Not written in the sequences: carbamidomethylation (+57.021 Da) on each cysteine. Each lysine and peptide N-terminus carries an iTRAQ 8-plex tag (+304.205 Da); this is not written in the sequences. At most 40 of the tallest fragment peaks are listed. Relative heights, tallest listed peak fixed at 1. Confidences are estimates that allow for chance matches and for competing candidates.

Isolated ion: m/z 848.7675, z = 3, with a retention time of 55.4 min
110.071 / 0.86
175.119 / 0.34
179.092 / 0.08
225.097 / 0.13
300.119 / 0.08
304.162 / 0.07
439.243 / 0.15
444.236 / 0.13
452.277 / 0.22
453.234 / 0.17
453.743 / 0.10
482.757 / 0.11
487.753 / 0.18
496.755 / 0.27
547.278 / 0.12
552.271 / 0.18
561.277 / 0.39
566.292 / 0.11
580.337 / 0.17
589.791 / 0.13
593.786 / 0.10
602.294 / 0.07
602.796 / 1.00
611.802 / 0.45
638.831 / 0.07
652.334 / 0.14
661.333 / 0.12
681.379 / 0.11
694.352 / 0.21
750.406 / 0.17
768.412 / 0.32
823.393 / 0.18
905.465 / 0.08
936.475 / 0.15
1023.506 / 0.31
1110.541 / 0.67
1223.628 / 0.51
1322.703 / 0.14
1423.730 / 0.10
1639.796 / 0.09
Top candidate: FQTSHSETVLSSLEQYVER (0.99)
Calculated monoisotopic mass: 2543.2811 Da
From protein: Endoplasmin (Hsp90, D2KQI8)
Species: Ctenopharyngodon idella
Residues whose order the peaks leave open: Y16-V17
Identified fragments:
110.071 / 0.86 = H immonium
175.119 / 0.34 = y1
179.092 / 0.08 = n/a
225.097 / 0.13 = internal SH
300.119 / 0.08 = n/a
304.162 / 0.07 = y2
439.243 / 0.15 = n/a
444.236 / 0.13 = b5-H2O^2
452.277 / 0.22 = b1
453.234 / 0.17 = b5^2
453.743 / 0.10 = n/a
482.757 / 0.11 = n/a
487.753 / 0.18 = b6-H2O^2
496.755 / 0.27 = b6^2
547.278 / 0.12 = n/a
552.271 / 0.18 = b7-H2O^2
561.277 / 0.39 = b7^2
566.292 / 0.11 = y4
580.337 / 0.17 = b2
589.791 / 0.13 = n/a
593.786 / 0.10 = n/a
602.294 / 0.07 = n/a
602.796 / 1.00 = b8-H2O^2
611.802 / 0.45 = b8^2
638.831 / 0.07 = n/a
652.334 / 0.14 = b9-H2O^2
661.333 / 0.12 = b9^2
681.379 / 0.11 = b3
694.352 / 0.21 = y5
750.406 / 0.17 = b4-H2O
768.412 / 0.32 = b4
823.393 / 0.18 = y6
905.465 / 0.08 = b5
936.475 / 0.15 = y7
1023.506 / 0.31 = y8
1110.541 / 0.67 = y9
1223.628 / 0.51 = y10
1322.703 / 0.14 = y11
1423.730 / 0.10 = y12
1639.796 / 0.09 = y14

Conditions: The enzyme used for digestion was trypsin. Instrument for these spectra: Q Exactive.